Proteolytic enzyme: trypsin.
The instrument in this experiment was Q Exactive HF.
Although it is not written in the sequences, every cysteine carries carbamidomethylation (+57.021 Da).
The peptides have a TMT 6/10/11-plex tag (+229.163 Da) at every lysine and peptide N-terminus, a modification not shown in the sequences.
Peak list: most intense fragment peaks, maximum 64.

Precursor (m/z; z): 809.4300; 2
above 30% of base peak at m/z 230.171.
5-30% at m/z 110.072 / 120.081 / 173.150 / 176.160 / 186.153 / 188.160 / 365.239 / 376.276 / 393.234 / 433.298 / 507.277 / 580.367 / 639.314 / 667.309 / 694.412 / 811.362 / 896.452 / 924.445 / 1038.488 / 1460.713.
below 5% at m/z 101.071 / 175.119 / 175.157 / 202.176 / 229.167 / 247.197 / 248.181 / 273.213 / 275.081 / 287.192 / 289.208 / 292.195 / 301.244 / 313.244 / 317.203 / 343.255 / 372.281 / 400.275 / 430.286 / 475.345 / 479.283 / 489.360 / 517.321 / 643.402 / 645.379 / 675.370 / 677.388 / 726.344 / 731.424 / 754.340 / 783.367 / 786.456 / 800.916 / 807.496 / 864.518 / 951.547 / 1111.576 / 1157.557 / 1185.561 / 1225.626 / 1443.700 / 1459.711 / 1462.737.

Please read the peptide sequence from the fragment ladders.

Precursor (2+) at m/z 809.4300: neutral mass 1616.845 Da.

y series, read from the C-terminus, beginning at water plus a proton (19.018):
y1 376.276: +357.258 = K(+229.16)
y2 433.298: +57.022 = G
y3 580.367: +147.069 = F
y4 694.412: +114.045 = N
y5 807.496: +113.084 = L/I
y6 864.518: +57.022 = G
y7 951.547: +87.029 = S
y8 1111.576: +160.029 = C(+57.02)
y9 1225.626: +114.050 = N
Beyond the last y ion, up to the whole peptide (MH+): 392.23 = Y with the terminal +229.16

b ladder (N-terminus first), start = proton (1.007):
b1 393.234: +392.227 = Y with the terminal +229.16
b2 507.277: +114.043 = N
b3 667.309: +160.032 = C(+57.02)
b4 754.340: +87.031 = S
b5 811.362: +57.022 = G
b6 924.445: +113.083 = L/I
b7 1038.488: +114.043 = N
b8 1185.561: +147.073 = F
Gap from the last b ion to MH+ - H2O: 414.28 = perhaps G + K(+229.16) (order unknown)

Peptide match YNCSGLNFGK; calc. mass 1616.839 Da. Telling L from I takes more than these masses.

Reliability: 99%
Annotated peaks: F immonium 120.08 | intact tag 230.17 | a1 365.24 | y1 376.28 | b1 393.23 | y2 433.30 | a2 479.28 | b2 507.28 | y3 580.37 | a3 639.31 | b3 667.31 | y4-NH3 677.39 | y4 694.41 | a4 726.34 | b4 754.34 | a5 783.37 | parent-NH3^2+ 800.92 | y5 807.50 | b5 811.36 | y6 864.52 | a6 896.45 | b6 924.45 | y7 951.55 | b7 1038.49 | y8 1111.58 | a8 1157.56 | b8 1185.56 | y9 1225.63